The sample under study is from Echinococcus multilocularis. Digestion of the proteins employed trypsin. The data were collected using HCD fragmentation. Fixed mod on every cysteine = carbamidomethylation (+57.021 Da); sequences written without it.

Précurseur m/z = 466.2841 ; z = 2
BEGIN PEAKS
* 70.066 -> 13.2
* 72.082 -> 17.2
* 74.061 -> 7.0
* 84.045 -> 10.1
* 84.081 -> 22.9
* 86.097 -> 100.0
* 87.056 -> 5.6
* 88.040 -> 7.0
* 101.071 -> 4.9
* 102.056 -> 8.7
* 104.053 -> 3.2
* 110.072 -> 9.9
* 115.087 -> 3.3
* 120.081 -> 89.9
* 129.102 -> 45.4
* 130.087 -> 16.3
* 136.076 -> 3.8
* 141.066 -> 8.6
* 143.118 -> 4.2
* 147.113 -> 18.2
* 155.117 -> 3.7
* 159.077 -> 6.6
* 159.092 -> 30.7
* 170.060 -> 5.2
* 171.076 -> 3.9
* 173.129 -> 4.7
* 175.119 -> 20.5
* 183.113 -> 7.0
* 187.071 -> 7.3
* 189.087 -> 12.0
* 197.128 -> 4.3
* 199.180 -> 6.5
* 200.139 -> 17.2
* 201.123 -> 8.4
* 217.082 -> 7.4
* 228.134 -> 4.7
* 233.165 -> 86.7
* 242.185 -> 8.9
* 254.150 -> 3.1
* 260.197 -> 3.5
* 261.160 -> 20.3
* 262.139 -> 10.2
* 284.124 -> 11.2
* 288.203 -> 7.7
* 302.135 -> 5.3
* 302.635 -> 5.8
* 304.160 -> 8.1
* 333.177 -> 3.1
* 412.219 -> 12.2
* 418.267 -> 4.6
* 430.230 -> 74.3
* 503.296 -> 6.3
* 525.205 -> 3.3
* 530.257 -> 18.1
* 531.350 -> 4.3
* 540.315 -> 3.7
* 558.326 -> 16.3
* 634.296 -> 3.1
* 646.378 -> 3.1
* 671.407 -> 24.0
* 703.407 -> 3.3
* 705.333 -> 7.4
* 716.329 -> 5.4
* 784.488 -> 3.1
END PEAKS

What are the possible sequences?
FIIKPADK (99%)

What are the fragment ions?
mz,ion
70.07,imm. P
84.08,imm. K-NH3
86.10,imm. L/I
88.04,imm. D
120.08,imm. F
129.10,y1-H2O
130.09,y1-NH3
147.11,y1
159.08,int AD-CO
187.07,int AD
233.17,a2
242.19,int IK
261.16,b2
262.14,y2
284.12,int PAD
333.18,y3
412.22,y4-H2O
430.23,y4
540.32,y5-H2O
558.33,y5
671.41,y6
784.49,y7

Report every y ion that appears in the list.
y1, y2, y3, y4, y5, y6 and y7.

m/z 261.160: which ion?
The ion b2 accounts for m/z 261.160: the first 2 residues (FI), charge 1+.

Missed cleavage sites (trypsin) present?
Missed cleavages: none.